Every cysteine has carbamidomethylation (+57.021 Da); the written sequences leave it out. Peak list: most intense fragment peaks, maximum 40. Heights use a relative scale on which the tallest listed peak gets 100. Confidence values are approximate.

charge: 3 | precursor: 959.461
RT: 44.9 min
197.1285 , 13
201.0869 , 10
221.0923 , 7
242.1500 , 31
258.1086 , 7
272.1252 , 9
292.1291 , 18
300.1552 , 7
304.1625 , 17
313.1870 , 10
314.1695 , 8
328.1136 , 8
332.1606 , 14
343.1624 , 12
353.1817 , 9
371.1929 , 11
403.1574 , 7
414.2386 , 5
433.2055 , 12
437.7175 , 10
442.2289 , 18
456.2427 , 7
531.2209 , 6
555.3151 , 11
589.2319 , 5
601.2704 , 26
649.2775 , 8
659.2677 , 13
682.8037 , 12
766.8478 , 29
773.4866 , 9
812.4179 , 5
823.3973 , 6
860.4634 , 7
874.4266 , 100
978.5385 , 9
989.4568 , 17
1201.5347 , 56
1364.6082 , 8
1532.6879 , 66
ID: AAVAELQEQGYALPAYPDDPKTDEER 99%
Modifications: none
Molecular formula: C125H190N32O46
Intensity explained: 87%
Bonds covered: 14 of 25
Stretches of unproven order: A1-V3, Q7-E8, Q9-A12, P14-A15, P17-D18, P20-K21, T22-D23, E25-R26
Annotation:
- int AE, 201.0869
- int GY, 221.0923
- b3, 242.1500
- int QE, 258.1086
- int GYA, 292.1291
- int VAE, 300.1552
- y2, 304.1625
- b4, 313.1870
- int AEL, 314.1695
- int PDD, 328.1136
- int PAY, 332.1606
- int ELQ-H2O, 353.1817
- int ELQ, 371.1929
- a5, 414.2386
- y3, 433.2055
- y7 2+, 437.7175
- b5, 442.2289
- b6, 555.3151
- y10 2+, 601.2704
- y5, 649.2775
- int PAYPDD, 659.2677
- y11 2+, 682.8037
- y13 2+, 766.8478
- b8, 812.4179
- y14 2+, 823.3973
- y7, 874.4266
- y8, 989.4568
- y10, 1201.5347
- y11, 1364.6082
- y13, 1532.6879

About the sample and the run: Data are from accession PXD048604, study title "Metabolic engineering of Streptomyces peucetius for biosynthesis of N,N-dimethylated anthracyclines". The material is from Streptomyces peucetius subsp. caesius. The peptides result from digestion with trypsin. Spectra were acquired by HCD fragmentation; the instrument was Q Exactive HF.